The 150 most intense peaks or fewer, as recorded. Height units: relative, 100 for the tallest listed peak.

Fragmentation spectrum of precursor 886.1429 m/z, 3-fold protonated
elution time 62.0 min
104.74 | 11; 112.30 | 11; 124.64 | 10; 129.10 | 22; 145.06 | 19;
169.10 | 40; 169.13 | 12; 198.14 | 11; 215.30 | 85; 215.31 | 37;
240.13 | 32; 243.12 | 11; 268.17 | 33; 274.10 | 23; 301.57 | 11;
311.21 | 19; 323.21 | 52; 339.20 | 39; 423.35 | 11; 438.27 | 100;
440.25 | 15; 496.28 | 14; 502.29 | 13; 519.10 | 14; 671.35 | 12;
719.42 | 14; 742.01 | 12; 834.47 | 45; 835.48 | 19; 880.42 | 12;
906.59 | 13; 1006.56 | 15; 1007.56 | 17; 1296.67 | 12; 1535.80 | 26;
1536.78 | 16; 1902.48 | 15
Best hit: APAVVETPVKEPETTTTAPVAEPPKP (90%)
Calculated monoisotopic mass: 2655.4007 Da
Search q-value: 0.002
Protein: Plasma membrane-associated cation-binding protein 1 (PCAP1, Q96262)
Taxon: Arabidopsis thaliana
Neutral mass: 2655.407 Da
Cleavage: one end was not made by the enzyme
Fragment annotation:
169.10 → b2
240.13 → b3
268.17 → PAV internal
311.21 → a4
339.20 → b4
438.27 → b5
496.28 → PAVVE internal
719.42 → y7-H2O
834.47 → y8
835.48 → y8 13C
1006.56 → y10
1007.56 → y10 13C
1535.80 → y15

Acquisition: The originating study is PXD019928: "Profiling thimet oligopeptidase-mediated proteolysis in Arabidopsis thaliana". Taxonomy: Arabidopsis thaliana. Sample details: strain: Col-0; material: leaf (rosette); time: 6 weeks; extract: TCA/acetone extract, SCX peptide enrichment. The digest was prepared with trypsin. Instrument = Q Exactive HF-X.